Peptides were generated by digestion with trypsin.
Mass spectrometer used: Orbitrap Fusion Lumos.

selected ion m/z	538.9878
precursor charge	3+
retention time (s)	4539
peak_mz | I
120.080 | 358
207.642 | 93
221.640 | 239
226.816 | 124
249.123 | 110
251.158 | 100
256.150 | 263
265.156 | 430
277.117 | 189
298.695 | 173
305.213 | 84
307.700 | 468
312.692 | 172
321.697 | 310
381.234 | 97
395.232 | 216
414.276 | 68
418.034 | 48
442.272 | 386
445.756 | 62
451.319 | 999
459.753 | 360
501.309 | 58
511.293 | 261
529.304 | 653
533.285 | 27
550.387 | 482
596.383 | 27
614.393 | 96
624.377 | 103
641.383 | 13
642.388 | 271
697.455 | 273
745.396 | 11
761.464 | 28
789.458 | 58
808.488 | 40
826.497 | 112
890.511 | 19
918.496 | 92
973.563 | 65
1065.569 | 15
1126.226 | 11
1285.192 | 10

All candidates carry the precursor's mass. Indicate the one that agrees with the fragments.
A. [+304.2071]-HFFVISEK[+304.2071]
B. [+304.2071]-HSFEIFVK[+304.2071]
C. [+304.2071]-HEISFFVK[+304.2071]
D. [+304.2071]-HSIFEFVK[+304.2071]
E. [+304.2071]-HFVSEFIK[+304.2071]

Best fit: D

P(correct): 0.99
Peaks accounted for: 451.319 is y1, 550.387 is y2, 697.455 is y3, 826.497 is y4, 973.563 is y5, 442.272 is b1, 221.640 is b1^2, 529.304 is b2, 265.156 is b2^2, 642.388 is b3, 321.697 is b3^2, 789.458 is b4, 395.232 is b4^2, 918.496 is b5, 459.753 is b5^2, 1065.569 is b6, 533.285 is b6^2, 808.488 is y4-H2O, 511.293 is b2-H2O, 256.150 is b2-H2O^2, 624.377 is b3-H2O, 312.692 is b3-H2O^2, 414.276 is a1, 501.309 is a2, 614.393 is a3, 761.464 is a4, 249.123 is int. FE-CO, 277.117 is int. FE, 120.080 is Imm-F, 305.213 is tag ion